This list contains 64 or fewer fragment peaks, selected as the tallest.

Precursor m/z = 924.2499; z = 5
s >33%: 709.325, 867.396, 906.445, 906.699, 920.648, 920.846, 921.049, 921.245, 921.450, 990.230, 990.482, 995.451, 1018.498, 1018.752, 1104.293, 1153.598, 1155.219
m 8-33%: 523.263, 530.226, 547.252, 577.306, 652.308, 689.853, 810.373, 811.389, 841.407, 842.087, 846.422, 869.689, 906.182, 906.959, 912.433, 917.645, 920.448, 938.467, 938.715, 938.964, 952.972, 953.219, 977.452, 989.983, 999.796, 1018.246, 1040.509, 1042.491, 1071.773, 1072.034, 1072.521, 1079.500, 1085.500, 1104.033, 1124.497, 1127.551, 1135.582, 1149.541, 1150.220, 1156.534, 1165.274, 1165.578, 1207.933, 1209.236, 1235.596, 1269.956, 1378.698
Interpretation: GFENVIHDKLPLQESEEEEREERSGLQLSLEQGTGENSFR at M+1
Match confidence: fairly high, 90%
Modifications: none
Formula: C195H307N57O73
Monoisotopic mass: 4615.2063 Da
Intensity explained: 52%
Bond coverage: 14 of 39
Organism: Homo sapiens
Annotation:
mz,ion
867.396,y8+
921.049,parent-NH3^5 M+2
920.846,parent-NH3^5 M+1
709.325,y6+
995.451,y9+
921.245,parent-NH3^5 M+3
920.648,parent-NH3^5
1155.219,y30+++
990.482,y18++ M+1
1153.598,b10+
810.373,y7+
1207.933,b31+++
1124.497,y10+
523.263,y4+
577.306,b10++
989.983,y18++
920.448,parent-H2O^5
841.407,y22+++
1040.509,b9+
1135.582,b10-H2O+
912.433,b8+
652.308,y5+
547.252,b5+
1235.596,y32+++
530.226,b5-NH3+
977.452,y9-H2O+
1042.491,y27+++

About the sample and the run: Taxonomy: Homo sapiens. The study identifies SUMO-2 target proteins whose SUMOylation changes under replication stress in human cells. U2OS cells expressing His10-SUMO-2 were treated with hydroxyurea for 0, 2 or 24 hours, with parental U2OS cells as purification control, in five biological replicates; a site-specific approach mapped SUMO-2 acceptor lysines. Conditions of this sample: strain: U2OS; treatment: hydroxyurea; time: 24 h; extract: His10-SUMO-2 conjugate purification (denaturing). The enzyme used for digestion was trypsin. Frag. method: HCD.